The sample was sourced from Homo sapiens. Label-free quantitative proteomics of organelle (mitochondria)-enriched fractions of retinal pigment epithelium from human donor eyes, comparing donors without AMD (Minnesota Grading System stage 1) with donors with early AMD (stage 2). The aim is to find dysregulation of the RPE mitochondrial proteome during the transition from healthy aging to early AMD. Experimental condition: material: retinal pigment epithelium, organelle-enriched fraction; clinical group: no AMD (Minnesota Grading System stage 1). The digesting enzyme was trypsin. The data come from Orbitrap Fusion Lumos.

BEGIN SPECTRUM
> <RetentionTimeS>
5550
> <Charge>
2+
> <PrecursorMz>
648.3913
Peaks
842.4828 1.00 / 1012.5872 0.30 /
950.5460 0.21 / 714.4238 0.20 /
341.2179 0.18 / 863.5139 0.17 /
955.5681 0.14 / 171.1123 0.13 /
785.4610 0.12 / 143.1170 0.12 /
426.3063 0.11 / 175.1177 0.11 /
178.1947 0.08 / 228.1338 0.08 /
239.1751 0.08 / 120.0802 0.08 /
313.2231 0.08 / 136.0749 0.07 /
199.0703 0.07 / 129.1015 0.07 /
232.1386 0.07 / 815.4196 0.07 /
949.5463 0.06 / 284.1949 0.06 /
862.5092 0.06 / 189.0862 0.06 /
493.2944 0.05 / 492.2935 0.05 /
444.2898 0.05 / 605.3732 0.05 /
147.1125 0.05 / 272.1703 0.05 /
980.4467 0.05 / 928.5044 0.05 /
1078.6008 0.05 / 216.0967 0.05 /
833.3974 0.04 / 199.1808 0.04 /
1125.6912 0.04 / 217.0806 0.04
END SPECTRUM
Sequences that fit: {"GLLGIGAGNVAVVR": "confident"}
Mods: none
Elemental formula: C57H102N18O16
Mass error: -3.1 ppm
Intensity explained: 58%
Backbone bonds with an ion: 8 of 13
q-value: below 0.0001
Protein: Major facilitator superfamily domain-containing protein 8 (MFSD8, Q8NHS3)
Position in protein: 140-153
Taxon: Homo sapiens
Observed mass: 1294.768 Da
Explained peaks: {"y1": 175.1177, "y4": 444.2898, "y7": 714.4238, "y8": 785.4610, "y9": 842.4828, "y10": 955.5681, "y11": 1012.5872, "b2": 171.1123, "b3": 284.1949, "b4": 341.2179, "a2": 143.1170, "a4": 313.2231, "int GIG": 228.1338}
Likely also present: DTQSGSLLFIGR/2 at m/z 647.34, with b2 217.0806, y2 232.1386, y4 492.2935, y5 605.3732, y8 862.5092, y9 949.5463